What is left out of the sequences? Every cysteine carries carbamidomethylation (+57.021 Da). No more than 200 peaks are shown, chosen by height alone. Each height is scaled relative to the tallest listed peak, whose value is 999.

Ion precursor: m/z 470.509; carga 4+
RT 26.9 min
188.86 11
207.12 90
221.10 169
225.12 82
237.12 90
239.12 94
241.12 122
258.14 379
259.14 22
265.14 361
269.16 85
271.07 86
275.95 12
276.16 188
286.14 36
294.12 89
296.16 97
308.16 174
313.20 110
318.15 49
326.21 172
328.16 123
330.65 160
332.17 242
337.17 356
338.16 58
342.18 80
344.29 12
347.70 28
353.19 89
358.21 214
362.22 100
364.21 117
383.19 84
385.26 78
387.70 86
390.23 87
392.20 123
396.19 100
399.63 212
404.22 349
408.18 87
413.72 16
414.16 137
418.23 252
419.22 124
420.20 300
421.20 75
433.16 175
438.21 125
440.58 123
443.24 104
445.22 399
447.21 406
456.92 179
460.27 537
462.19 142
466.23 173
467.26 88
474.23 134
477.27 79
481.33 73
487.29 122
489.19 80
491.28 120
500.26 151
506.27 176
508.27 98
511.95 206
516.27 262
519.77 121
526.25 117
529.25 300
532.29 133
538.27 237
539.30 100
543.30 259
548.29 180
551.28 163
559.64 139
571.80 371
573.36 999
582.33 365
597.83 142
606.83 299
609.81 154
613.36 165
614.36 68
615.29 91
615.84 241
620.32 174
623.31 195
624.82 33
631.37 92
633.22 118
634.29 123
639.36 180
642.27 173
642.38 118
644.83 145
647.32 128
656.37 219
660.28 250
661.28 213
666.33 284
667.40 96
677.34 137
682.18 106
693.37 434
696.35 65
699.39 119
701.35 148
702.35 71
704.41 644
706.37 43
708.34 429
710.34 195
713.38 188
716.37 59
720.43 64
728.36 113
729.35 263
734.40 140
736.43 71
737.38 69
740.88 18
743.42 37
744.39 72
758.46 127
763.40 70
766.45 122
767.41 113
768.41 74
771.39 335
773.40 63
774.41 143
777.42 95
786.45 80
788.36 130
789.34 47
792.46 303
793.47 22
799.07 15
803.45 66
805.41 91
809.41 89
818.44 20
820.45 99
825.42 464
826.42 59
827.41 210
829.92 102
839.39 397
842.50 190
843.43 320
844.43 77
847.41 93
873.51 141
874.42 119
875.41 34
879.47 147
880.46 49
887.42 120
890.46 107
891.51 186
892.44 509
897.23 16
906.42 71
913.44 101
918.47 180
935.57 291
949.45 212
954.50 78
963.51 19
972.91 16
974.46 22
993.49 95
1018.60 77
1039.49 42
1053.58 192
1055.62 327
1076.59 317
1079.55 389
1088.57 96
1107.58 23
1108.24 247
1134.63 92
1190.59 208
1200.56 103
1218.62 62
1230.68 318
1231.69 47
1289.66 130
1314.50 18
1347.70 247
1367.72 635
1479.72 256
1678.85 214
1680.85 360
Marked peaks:
y2-H2O 258.14
y2 276.16
b3-NH3 296.16
y4 460.27
y5 573.36
y11-H2O++ 606.83
y11++ 615.84
b12-H2O++ 644.83
y6 704.41
y7-NH3 786.45
b8-H2O 843.43
b8-H2O M+1 844.43
y9 1018.60
y11 1230.68
y12 1367.72
Proposed peptide: ALQAQHPDKSVMLIAEK
How sure: highly likely, 90%
Other candidates: -
Mods: none
Calculated monoisotopic mass: 1878.0033 Da
Intensity explained: 16%
Backbone bonds with an ion: 7 of 16
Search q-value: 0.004

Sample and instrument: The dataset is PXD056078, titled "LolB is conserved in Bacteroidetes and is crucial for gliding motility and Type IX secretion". Material from Flavobacterium johnsoniae was analysed. Digested with trypsin. Acquisition instrument: timsTOF Pro.